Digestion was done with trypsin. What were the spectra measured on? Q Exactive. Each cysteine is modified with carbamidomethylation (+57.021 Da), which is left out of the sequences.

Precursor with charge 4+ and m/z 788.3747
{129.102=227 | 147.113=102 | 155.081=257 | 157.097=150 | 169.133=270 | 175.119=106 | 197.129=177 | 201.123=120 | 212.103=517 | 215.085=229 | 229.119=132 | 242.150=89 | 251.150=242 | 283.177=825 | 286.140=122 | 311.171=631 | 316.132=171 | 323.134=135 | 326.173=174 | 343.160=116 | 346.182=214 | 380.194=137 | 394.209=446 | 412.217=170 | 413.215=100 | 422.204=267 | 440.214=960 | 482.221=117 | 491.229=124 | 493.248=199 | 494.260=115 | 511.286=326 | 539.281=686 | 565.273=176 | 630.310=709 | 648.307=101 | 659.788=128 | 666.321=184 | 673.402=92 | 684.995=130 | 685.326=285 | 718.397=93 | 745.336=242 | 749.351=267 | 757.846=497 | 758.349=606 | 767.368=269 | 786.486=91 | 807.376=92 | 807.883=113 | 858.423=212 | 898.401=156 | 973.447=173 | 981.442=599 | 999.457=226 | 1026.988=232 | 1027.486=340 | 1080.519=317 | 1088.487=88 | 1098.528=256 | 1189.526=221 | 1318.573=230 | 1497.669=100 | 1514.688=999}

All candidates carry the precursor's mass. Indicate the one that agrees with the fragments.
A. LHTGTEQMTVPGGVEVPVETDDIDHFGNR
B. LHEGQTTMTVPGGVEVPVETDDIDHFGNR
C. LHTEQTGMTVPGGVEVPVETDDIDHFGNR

B, that is, LHEGQTTMTVPGGVEVPVETDDIDHFGNR. The counts of b and y ions that match are 21 for A, 24 for B and 21 for C.

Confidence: 99%
Annotated peaks:
y1: 175.119
y3: 346.182
y4: 493.248
y5: 630.310
y6: 745.336
y7: 858.423
y8: 973.447
y9: 1088.487
y10: 1189.526
y11: 1318.573
y11^2: 659.788
y13: 1514.688
y13^2: 757.846
y14^2: 807.376
y19^2: 1026.988
y19^3: 684.995
b2: 251.150
b3: 380.194
b5: 565.273
b6: 666.321
b7: 767.368
b8: 898.401
b9: 999.457
b10: 1098.528
y13-17: 1497.669
b6-18: 648.307
b7-18: 749.351
b9-18: 981.442
b9-18^2: 491.229
b10-18: 1080.519
internal GV-28: 129.102
internal PG: 155.081
internal GV: 157.097
internal VP-28: 169.133
internal VP: 197.129
internal TV: 201.123
internal PGG: 212.103
internal VE: 229.119
internal GVE: 286.140
internal VPGG: 311.171
internal EVP: 326.173
internal GGVE: 343.160
internal PGGVE: 440.214
internal PGGVEV: 539.281
y4 13C: 494.260
y19^3 13C: 685.326
y13^2 13C: 758.349
y14^2 13C: 807.883
y19^2 13C: 1027.486